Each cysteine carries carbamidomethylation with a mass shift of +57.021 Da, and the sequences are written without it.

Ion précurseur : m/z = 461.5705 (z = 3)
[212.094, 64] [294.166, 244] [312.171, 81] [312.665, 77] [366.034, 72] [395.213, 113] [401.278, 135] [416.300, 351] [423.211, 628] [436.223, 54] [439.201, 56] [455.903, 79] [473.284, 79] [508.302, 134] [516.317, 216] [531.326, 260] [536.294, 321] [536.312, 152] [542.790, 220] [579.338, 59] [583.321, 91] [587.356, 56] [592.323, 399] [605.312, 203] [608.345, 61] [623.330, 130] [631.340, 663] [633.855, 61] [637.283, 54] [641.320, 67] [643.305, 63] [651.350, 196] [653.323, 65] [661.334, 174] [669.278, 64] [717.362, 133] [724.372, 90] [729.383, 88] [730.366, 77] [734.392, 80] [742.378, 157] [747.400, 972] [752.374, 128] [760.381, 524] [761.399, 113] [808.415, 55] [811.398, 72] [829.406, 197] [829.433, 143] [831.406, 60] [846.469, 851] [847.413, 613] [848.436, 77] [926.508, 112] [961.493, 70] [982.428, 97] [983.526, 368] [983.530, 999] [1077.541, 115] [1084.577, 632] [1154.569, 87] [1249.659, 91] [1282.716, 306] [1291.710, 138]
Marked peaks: 516.317 [y4], 631.340 [y5], 760.381 [y6], 847.413 [y7], 294.166 [b2], 423.211 [b3], 536.294 [b4], 623.330 [b5], 312.171 [b5²⁺], 752.374 [b6], 982.428 [b8], 742.378 [y6-H2O], 829.406 [y7-H2O], 605.312 [b5-H2O], 395.213 [a3], 508.302 [a4], 724.372 [a6], 455.903 [p-NH3³⁺]
Likeliest peptide: RHELSEDDIIR
Estimated probability: 99%
Molecular formula: C57H95N19O21
Error: -3.8 ppm
Explained intensity: 35%
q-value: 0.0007
Neutral mass: 1381.690 Da

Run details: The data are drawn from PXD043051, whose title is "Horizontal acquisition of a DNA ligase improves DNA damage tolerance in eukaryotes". Source organism: Adineta vaga. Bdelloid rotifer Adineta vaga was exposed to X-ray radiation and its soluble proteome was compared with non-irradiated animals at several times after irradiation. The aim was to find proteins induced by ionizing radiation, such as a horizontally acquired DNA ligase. Conditions of this sample: material: whole animal soluble protein extract. Proteolysis: trypsin. Instrument of acquisition: timsTOF Pro.